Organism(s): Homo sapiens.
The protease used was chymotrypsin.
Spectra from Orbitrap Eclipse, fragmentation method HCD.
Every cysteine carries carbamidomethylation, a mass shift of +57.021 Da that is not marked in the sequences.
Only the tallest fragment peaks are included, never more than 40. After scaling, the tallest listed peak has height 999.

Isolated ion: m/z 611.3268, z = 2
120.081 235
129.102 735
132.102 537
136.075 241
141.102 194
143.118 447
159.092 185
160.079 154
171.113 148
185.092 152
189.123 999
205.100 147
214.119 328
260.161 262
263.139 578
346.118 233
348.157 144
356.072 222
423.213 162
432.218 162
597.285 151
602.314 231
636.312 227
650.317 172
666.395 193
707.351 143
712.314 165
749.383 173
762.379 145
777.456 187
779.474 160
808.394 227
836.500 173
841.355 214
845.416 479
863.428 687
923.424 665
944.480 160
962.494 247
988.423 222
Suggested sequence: VNFKGTDTVAGL
Confidence: 99%
Modified residues: none
Elemental formula: C54H88N14O18
Matched intensity: 40%
Bonds covered: 6 of 11
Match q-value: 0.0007
Peak identities:
y1	132.102
y2	189.123
y3	260.161
b2	214.119
b7	762.379
b8	863.428
b8 2+	432.218
b9	962.494
y2-H2O	171.113
b8-H2O	845.416
b8-H2O 2+	423.213
b9-H2O	944.480
Imm-F	120.081
Another precursor seems to contribute: IWDTAGQERF (2+, m/z 611.80): y5 636.312, y6 707.351, y7 808.394, y8 923.424